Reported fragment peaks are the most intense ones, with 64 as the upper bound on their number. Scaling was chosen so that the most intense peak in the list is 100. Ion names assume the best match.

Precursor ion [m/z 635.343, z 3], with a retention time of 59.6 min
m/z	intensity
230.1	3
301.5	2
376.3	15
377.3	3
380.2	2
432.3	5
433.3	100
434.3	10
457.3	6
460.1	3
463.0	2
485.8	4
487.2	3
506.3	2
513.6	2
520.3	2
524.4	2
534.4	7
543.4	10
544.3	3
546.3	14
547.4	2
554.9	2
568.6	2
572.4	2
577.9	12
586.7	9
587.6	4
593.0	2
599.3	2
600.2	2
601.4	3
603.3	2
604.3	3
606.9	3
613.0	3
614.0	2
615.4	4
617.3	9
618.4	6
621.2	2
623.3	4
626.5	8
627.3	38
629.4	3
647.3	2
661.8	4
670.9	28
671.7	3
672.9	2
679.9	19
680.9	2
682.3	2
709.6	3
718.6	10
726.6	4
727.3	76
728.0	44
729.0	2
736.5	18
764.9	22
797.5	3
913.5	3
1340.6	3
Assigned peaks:
| m/z | ion |
|---|---|
| 376.3 | y1 |
| 377.3 | y1 iso1 |
| 433.3 | y2 |
| 434.3 | y2 iso1 |
| 457.3 | b8(2+) |
| 485.8 | b9(2+) |
| 487.2 | b3 |
| 534.4 | b10-18(2+) |
| 543.4 | b10(2+) |
| 546.3 | y3 |
| 547.4 | y3 iso1 |
| 577.9 | b11-18(2+) |
| 586.7 | b11(2+) |
| 615.4 | y4-18 |
| 627.3 | b12-18(2+) |
| 670.9 | b13-18(2+) |
| 679.9 | b13(2+) |
| 709.6 | y13(2+) |
| 727.3 | b14-18(2+) |
| 736.5 | b14(2+) |
| 764.9 | b15(2+) |
| 913.5 | b8 |
| 1340.6 | b13-18 |
Rank 1: (+229.16)-ADAGPSGQGDSVSIGK(+229.16) (very strong, 99%)
Molecular formula: C74[13C]8H136N20[15N]2O29
Calculated mass: 1903.0053 Da
Intensity explained: 70%
Bond coverage: 8 of 15
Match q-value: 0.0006
Protein: G protein-regulated inducer of neurite outgrowth 1 (GPRIN1, Q7Z2K8)
Residues: 559-574
Taxon: Homo sapiens
Measured neutral mass: 1903.007 Da
Order not fixed by the main ion series: A1-A3, G4-Q8, V12-S13

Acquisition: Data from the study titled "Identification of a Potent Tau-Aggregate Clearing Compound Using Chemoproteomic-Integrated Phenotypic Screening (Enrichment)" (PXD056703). The material is from Homo sapiens. Proteolysis was carried out with trypsin. These are CID spectra acquired on Orbitrap Fusion Lumos. Expect fragment mass errors of up to 0.5 m/z.